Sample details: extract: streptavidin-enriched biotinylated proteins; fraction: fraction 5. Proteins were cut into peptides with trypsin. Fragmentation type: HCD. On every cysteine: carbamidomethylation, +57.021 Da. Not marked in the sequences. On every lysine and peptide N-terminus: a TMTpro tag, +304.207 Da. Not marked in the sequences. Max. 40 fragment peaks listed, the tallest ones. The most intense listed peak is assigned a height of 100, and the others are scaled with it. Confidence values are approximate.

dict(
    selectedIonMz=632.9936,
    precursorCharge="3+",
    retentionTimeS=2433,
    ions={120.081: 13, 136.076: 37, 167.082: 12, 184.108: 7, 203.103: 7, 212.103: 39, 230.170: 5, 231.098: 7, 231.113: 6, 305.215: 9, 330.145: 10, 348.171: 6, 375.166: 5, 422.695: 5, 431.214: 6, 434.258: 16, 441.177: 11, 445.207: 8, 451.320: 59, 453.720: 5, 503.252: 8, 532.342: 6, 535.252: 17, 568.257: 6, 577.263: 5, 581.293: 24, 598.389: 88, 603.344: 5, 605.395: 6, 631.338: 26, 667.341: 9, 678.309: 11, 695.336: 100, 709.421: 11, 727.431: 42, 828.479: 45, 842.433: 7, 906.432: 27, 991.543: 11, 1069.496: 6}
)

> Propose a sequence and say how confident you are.
EM(ox)NPNYTEFK (0.99)

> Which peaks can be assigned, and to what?
m/z 120.081: Imm-F
m/z 136.076: Imm-Y
m/z 184.108: int. NP-CO
m/z 203.103: int. TE-CO
m/z 212.103: int. NP
m/z 231.098: int. TE
m/z 305.215: cleaved tag
m/z 375.166: int. PNY
m/z 434.258: b1
m/z 451.320: y1
m/z 581.293: b2
m/z 598.389: y2
m/z 631.338: b3-CH4SO
m/z 667.341: a3
m/z 678.309: b3-NH3
m/z 695.336: b3
m/z 709.421: y3-H2O
m/z 727.431: y3
m/z 828.479: y4
m/z 842.433: b5-CH4SO
m/z 906.432: b5
m/z 991.543: y5
m/z 1069.496: b6

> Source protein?
Glycogen synthase kinase-3 alpha (Gsk3a, Q2NL51), residues 346 to 355; it is shared, with other genes numbering 1.

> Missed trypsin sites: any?
No, none.

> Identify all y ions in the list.
y1, y2, y3, y4 and y5.